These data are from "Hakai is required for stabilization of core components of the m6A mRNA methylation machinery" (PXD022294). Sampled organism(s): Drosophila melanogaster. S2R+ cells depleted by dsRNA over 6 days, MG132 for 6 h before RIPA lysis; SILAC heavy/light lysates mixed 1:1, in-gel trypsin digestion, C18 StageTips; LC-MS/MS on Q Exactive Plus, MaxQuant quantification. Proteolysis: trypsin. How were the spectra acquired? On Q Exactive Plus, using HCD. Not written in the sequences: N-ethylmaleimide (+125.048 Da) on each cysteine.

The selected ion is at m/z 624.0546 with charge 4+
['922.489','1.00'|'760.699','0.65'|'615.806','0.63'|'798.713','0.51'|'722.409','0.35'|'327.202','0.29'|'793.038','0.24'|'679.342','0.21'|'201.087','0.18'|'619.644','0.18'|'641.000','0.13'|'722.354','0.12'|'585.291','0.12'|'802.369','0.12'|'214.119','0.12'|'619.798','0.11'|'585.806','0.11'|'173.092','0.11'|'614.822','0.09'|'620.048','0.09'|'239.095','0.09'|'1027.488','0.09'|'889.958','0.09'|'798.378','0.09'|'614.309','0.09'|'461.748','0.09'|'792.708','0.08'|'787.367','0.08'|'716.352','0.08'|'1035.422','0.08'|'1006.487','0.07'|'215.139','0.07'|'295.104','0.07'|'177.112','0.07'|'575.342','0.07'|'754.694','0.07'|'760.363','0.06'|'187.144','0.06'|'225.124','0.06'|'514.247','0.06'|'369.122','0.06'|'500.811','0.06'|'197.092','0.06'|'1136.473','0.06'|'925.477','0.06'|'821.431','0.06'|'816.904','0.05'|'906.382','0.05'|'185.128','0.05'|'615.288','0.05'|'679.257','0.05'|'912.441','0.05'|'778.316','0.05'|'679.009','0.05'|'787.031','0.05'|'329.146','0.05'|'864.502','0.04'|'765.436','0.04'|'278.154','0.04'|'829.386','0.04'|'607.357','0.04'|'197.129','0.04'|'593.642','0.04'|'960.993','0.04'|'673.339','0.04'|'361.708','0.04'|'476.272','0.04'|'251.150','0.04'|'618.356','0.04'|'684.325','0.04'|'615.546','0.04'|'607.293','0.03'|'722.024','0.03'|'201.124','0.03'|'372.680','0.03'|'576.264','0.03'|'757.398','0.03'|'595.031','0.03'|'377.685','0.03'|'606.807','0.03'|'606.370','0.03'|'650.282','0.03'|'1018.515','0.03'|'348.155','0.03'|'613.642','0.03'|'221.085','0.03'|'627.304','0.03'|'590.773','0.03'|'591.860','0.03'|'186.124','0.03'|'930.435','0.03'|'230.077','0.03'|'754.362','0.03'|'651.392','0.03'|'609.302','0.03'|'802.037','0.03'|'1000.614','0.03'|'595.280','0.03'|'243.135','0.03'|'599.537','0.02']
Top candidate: VNDEDAAHQR(+10.01)PSK(+8.01)PTGYNFYR(+10.01) (firm)
Chemical formula: C89[13C]18H157N23[15N]10O35
Matched intensity: 30%
Bonds covered: 14 of 20
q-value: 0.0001
Measured neutral mass: 2492.189 Da
Labelled peaks:
- y1+, 185.128
- a2+, 186.124
- b2-NH3+, 197.092
- b2+, 214.119
- b3+, 329.146
- y8++, 514.247
- y14+++, 593.642
- y4+, 609.302
- precursor-NH3++++, 619.798
- precursor-NH3++++ 13C, 620.048
- y16+++, 641.000
- y17+++, 679.342
- y18+++, 722.354
- y12++, 757.398
- y19+++, 760.699
- y20+++, 798.713
- y13++, 821.431
- y6+, 829.386
- y14++, 889.958
- y15++, 925.477
- y7+, 930.435
- y16++, 960.993
- y17++, 1018.515
- y8+, 1027.488